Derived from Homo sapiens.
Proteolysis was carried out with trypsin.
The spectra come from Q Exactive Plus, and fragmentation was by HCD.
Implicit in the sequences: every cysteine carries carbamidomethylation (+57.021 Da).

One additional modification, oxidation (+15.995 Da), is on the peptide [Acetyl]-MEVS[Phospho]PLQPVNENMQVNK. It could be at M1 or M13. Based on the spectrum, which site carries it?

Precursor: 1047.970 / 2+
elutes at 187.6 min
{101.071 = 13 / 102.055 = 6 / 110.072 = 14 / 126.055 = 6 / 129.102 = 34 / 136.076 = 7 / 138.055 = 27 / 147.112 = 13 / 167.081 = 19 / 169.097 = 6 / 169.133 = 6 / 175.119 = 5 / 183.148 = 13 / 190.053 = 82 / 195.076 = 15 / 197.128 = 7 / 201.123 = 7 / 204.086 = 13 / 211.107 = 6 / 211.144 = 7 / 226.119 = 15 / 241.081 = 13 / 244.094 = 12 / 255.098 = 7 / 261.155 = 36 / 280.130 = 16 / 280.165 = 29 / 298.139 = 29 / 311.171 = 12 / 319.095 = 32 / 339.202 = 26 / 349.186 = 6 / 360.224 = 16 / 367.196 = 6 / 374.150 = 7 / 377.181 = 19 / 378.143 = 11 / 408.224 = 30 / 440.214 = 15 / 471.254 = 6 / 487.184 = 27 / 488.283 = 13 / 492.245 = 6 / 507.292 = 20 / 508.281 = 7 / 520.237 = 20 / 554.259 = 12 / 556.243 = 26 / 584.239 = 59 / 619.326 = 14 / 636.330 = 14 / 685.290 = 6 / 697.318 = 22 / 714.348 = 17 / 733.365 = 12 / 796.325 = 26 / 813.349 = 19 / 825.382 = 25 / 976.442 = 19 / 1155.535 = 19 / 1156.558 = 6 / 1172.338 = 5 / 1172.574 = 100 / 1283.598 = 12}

The signal assigned to b1+ at 190.053, b2+ at 319.095 and y10+ at 1172.574 is compatible with M1 and not with M13. Modified at M1: [Acetyl]-M[Oxidation]EVS[Phospho]PLQPVNENMQVNK.

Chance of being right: 0.99
Assigned peaks: y10+ = 1172.57, b1+ = 190.05, b5-H3PO4+ = 584.24, y2+ = 261.16, y1-H2O+ = 129.10, b2+ = 319.10, b4-H3PO4+ = 487.18, internal PLQ = 339.20, b7-H3PO4+ = 825.38, b6-H3PO4+ = 697.32, y8+ = 976.44, y10-NH3+ = 1155.54, y3+ = 360.22, internal QP = 226.12, internal PVNE = 440.21, y5+ = 619.33, y1+ = 147.11, y4+ = 488.28, internal PL-CO = 183.15, imm(Q) = 101.07, internal PVNEN = 554.26, internal NE = 244.09, y6+ = 733.37, internal PVN = 311.17, y11-NH3+ = 1283.60, internal S[Phospho]PL = 378.14, internal PV = 197.13, b2-CH4SO+ = 255.10, internal PL = 211.14, internal NMQ = 374.15, imm(E) = 102.06, y4-NH3+ = 471.25, internal PV-CO = 169.13